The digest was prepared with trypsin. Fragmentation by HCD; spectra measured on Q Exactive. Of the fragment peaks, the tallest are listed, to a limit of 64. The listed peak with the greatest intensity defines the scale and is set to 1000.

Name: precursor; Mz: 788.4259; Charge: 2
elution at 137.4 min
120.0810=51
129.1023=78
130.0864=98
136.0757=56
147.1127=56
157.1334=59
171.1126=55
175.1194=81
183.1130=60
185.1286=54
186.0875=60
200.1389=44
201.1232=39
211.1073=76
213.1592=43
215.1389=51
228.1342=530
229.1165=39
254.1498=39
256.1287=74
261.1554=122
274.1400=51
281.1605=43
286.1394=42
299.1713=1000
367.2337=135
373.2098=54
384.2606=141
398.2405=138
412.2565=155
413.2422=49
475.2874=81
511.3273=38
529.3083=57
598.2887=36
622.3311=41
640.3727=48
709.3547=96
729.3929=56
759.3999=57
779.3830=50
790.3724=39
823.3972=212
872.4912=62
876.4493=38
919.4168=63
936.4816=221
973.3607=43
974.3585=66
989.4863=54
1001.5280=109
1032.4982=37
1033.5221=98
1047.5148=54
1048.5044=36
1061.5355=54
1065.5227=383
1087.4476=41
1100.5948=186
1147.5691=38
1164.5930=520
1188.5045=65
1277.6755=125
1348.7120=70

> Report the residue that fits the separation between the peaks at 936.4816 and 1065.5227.
Spacing 129.0411 -> glutamate (E), residue mass 129.0426.

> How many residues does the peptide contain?
Its length is 14 residues.

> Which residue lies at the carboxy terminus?
Residue: lysine (K).

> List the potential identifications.
LNAIVELNSM(ox)TINK (prob. 0.99)

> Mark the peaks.
y1-H2O+ (129.1023); y1-NH3+ (130.0864); y1+ (147.1127); int(AI-CO) (157.1334); int(AI) (185.1286); int(NA) (186.0875); a2+ (200.1389); int(VE-CO) (201.1232); b2-NH3+ (211.1073); int(IV) (213.1592); int(TI) (215.1389); b2+ (228.1342); int(VE) (229.1165); y2+ (261.1554); b3-H2O+ (281.1605); b3+ (299.1713); a4+ (384.2606); int(NAIV) (398.2405); b4+ (412.2565); int(AIVE) (413.2422); y4+ (475.2874); b5+ (511.3273); b6+ (640.3727); y6+ (709.3547); y7-CH4SO+ (759.3999); y7+ (823.3972); y8-CH4SO+ (872.4912); y8+ (936.4816); y9-CH4SO+ (1001.5280); y9-H2O+ (1047.5148); y9-NH3+ (1048.5044); y9+ (1065.5227); y10-CH4SO+ (1100.5948); y10-NH3+ (1147.5691); y10+ (1164.5930); y11+ (1277.6755); y12+ (1348.7120)